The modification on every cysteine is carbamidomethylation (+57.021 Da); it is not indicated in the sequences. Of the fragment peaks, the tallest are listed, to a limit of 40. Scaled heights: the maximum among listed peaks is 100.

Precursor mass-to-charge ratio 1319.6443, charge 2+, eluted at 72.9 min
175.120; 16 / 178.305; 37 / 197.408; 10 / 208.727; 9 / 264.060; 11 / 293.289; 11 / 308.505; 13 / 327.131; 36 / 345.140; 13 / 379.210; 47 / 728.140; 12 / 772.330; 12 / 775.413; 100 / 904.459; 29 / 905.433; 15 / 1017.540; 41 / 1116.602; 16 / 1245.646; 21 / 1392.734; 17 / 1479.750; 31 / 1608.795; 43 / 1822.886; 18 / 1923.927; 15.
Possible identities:
- GDATIEQTDVESFEVLEPIADGFR (prob. 90%)
PTMs: none | Formula: C115H176N28O43 | Monoisotopic mass: 2637.2446 Da | Mass error: +11.2 ppm | Matched intensity: 78% | Bonds covered: 13 of 23
Peak identities: y1 (175.12), b4-H2O (327.13), b4 (345.14), y3 (379.21), y7 (775.41), y8 (904.46), y9 (1017.54), y10 (1116.60), y11 (1245.65), y12 (1392.73), y13 (1479.75), y14 (1608.80), y16 (1822.89), y17 (1923.93)

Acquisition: Conditions of this sample: organism: Diploria labyrinthiformis; material: coral nubbin (tissue with skeleton). enzyme=trypsin. MS instrument: Orbitrap Fusion Lumos.